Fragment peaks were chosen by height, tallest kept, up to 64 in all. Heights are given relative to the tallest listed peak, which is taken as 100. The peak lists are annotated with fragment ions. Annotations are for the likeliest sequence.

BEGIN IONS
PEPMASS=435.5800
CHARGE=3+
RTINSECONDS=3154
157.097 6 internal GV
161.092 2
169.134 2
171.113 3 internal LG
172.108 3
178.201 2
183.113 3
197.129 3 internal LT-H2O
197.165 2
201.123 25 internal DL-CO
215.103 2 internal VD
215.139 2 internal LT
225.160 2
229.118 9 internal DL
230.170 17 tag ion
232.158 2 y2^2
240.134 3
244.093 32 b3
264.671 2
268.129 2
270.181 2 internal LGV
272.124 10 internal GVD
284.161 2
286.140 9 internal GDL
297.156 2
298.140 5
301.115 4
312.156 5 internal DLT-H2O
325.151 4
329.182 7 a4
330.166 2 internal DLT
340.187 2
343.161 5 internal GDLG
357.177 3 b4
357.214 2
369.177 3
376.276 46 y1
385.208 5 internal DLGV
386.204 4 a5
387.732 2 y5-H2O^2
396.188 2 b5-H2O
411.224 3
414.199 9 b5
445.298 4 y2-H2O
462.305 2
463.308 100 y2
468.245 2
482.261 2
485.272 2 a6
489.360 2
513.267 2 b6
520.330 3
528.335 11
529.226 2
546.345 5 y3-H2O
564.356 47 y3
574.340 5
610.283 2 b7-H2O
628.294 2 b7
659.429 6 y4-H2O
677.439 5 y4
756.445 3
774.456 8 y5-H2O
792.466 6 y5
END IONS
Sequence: AGDLGVDLTSK(+229.16)
Reliability: 0.99
Other contenders: nothing close
Elemental formula: C53[13C]4H98N13[15N]O20 | Precursor error: -0.4 ppm | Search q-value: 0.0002 | Protein: Electron transfer flavoprotein subunit beta (Etfb, Q9DCW4) | Position in protein: 211-221 | Taxon: Mus musculus | Order not shown by the fragments: A1-D3

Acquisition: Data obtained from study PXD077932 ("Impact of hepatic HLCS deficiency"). The sample analysed here came from Mus musculus. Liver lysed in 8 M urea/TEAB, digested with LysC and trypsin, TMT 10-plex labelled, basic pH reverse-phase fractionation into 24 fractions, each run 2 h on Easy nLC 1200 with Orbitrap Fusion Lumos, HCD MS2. Experimental condition: run type: fraction series; material: liver; genotype: Hlcs floxed; time: 24 h fasted; tmt mix: eGFP-injected control and iCre-injected Hlcs liver knockout; fraction: 19. The digest was prepared with trypsin. Note that the data were acquired on Orbitrap Fusion Lumos with HCD fragmentation.